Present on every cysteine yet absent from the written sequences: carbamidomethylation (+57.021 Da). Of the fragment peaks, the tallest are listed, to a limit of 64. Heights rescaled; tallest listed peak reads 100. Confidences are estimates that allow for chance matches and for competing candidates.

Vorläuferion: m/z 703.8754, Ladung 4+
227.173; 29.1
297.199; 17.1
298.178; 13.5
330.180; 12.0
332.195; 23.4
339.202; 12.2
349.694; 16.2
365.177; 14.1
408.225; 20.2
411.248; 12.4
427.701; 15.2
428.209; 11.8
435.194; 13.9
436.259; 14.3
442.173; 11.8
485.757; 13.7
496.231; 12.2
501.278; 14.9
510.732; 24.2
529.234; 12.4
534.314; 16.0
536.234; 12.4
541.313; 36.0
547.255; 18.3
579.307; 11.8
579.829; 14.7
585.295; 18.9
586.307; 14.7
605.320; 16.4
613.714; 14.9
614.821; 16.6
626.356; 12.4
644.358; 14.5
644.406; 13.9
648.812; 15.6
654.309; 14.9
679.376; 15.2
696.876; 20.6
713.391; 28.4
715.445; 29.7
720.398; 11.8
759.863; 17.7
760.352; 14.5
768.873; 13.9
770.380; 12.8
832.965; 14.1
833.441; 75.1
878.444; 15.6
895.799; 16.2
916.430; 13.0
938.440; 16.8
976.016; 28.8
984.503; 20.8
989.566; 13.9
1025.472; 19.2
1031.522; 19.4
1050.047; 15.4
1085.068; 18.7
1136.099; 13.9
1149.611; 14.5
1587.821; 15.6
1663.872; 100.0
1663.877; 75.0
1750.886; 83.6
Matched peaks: 1750.886 y16 | 1663.877 y15 | 227.173 b2 | 976.016 y18(2+) | 1085.068 y20(2+) | 878.444 b18(2+) | 579.829 y10(2+) | 644.358 b7 | 1149.611 b12 | 644.406 y5 | 298.178 int LSP | 626.356 b7-H2O
Interpretation: LLSASATAFSLSPEAAHTLNADLDKLR, probability 90%
Modified residues: none | Share of listed intensity explained: 25% | Bonds covered: 8 of 26 | Protein's organism: Caulobacter vibrioides | Measured neutral mass: 2811.472 Da

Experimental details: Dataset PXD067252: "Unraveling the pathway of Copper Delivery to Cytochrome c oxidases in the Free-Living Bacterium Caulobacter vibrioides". Biological source: Caulobacter vibrioides NA1000. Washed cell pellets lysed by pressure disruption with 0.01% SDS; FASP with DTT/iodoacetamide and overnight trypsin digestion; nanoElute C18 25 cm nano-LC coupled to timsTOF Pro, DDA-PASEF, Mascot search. The sample: strain: NA1000; material: whole cells. Protease: trypsin. Measured on timsTOF Pro.